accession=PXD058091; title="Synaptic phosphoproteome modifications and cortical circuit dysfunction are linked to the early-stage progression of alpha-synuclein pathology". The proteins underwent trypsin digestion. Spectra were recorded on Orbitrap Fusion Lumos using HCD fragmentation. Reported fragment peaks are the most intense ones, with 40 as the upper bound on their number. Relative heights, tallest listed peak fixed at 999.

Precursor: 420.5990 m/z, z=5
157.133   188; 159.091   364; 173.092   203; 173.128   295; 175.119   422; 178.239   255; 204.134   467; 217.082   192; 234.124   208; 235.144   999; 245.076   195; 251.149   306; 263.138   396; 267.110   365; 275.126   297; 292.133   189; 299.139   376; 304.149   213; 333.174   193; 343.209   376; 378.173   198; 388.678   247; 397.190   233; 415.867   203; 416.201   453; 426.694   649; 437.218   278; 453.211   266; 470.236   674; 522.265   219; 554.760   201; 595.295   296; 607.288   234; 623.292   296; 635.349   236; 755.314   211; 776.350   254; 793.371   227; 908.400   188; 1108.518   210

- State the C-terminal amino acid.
  Lysine, symbol K.

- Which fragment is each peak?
  204.13 = y2 | 333.17 = y3 | 470.24 = y4 | 607.29 = y5 | 304.15 = y5^2+ | 793.37 = y6 | 397.19 = y6^2+ | 908.40 = y7 | 1108.52 = y9 | 554.76 = y9^2+ | 623.29 = y10^2+ | 415.87 = y10^3+ | 263.14 = b2 | 453.21 = y4-NH3 | 776.35 = y6-NH3 | 388.68 = y6-NH3^2+ | 235.14 = a2 | 217.08 = internal DE-CO | 245.08 = internal DE | 251.15 = internal IH | 267.11 = internal HE | 275.13 = internal HH | 159.09 = W immonium

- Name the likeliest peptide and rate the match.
  VYYDEAIHSIDWHHEGK
Posterior probability: 0.99
Likely interfering peptide: DVHLGLPVPC(+57.02)HDPAR (4+, m/z 421.47): 175.12 = y1 | 343.21 = y3 | 522.27 = b5 | 595.30 = y5 | 635.35 = b6